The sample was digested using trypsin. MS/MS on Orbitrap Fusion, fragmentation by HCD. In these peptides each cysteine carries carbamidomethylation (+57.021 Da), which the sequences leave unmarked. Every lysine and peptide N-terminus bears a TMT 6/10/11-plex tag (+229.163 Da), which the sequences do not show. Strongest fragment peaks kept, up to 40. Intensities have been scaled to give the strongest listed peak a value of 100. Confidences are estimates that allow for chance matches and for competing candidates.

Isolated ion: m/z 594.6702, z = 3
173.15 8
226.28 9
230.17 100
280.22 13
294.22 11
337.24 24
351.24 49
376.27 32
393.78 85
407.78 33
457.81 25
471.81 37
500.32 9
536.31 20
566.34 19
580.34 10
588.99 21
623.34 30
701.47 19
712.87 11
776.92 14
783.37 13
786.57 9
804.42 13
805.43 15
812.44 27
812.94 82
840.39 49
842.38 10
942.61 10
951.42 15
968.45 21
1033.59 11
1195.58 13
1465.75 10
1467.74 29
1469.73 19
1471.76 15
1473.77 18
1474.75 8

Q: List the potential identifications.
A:
1. KNIQGCSCK (99%)

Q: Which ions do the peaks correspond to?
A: 230.17 cleaved tag, 294.22 b1^2, 351.24 b2^2, 376.27 y1, 407.78 b3^2, 471.81 b4^2, 500.32 b5^2, 536.31 y2, 580.34 b6^2, 588.99 prec-17^3, 623.34 y3, 701.47 b2, 783.37 y4, 840.39 y5, 942.61 b4, 951.42 y6-17, 968.45 y6, 1195.58 y8

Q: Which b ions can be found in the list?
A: b1, b2, b3, b4, b5 and b6.

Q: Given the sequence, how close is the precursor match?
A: The calculated m/z comes out at 594.6705, for an error of -0.5 ppm.

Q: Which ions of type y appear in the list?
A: y1, y2, y3, y4, y5, y6 and y8.

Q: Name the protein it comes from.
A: Chromosome-associated kinesin KIF4A (KIF4A, O95239), residues 1081 to 1089 (other genes whose proteins hold it: 1).